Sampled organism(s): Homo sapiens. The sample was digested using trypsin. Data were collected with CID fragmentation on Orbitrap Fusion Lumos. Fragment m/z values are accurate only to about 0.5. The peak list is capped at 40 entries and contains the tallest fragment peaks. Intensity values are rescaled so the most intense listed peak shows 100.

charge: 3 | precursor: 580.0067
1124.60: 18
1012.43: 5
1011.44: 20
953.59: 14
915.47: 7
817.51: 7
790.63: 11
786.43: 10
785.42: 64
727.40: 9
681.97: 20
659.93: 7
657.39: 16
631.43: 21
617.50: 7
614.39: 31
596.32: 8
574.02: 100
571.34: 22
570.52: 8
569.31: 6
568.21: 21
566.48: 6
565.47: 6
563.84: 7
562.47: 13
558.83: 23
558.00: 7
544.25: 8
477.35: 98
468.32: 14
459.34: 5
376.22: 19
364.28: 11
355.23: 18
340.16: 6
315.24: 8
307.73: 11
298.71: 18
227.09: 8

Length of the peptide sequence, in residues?
10 residues in total.

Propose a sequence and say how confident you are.
[+229.1629]-QWLQPELHTK[+229.1629]
Match confidence: 0.99

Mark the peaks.
y3(2+) 307.73 | y4(2+) 364.28 | y1 376.22 | y2-18 459.34 | y6-18(2+) 468.32 | y2 or y6(2+) 477.35 | b2 544.25 | parent-18(3+) 574.02 | y3-18 596.32 | y3 614.39 | b8(2+) 631.43 | b3 657.39 | b9(2+) or y9-18(2+) 681.97 | y4 727.40 | b4 785.42 | b4 isotope 786.43 | y6 953.59 | b6 1011.44 | b6 isotope 1012.43 | b7 1124.60